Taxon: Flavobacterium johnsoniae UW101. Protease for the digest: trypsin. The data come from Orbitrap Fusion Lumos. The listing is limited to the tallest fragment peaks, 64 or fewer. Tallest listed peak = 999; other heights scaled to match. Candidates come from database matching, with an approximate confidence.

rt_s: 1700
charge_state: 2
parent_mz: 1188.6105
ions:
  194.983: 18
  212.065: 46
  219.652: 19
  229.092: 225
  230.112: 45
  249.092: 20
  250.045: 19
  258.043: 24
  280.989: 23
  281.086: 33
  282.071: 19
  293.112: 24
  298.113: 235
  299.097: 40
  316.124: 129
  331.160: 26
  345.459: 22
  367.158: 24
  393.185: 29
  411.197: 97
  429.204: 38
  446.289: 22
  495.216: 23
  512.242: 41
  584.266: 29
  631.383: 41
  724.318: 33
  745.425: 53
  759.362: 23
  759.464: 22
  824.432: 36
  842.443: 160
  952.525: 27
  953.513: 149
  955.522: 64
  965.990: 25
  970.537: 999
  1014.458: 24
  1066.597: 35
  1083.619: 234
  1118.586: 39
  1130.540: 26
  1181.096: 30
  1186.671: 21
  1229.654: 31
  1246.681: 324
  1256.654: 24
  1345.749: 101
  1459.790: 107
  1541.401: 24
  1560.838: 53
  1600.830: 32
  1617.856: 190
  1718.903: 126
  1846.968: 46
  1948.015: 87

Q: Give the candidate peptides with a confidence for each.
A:
1. NNSITQTGTNVYLPQNSQLRK - very high, 99%

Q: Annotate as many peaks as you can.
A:
* 212.065 = b2-NH3
* 229.092 = b2
* 230.112 = TQ internal
* 298.113 = b3-H2O
* 299.097 = b3-NH3
* 316.124 = b3
* 331.160 = TQT internal
* 411.197 = b4-H2O
* 429.204 = b4
* 512.242 = b5-H2O
* 631.383 = y5
* 745.425 = y6
* 759.362 = b7
* 952.525 = y8-H2O
* 953.513 = y8-NH3
* 965.990 = y17-NH3^2
* 970.537 = y8
* 1066.597 = y9-NH3
* 1083.619 = y9
* 1130.540 = b11
* 1229.654 = y10-NH3
* 1246.681 = y10
* 1345.749 = y11
* 1459.790 = y12
* 1560.838 = y13
* 1600.830 = y14-NH3
* 1617.856 = y14
* 1718.903 = y15
* 1846.968 = y16
* 1948.015 = y17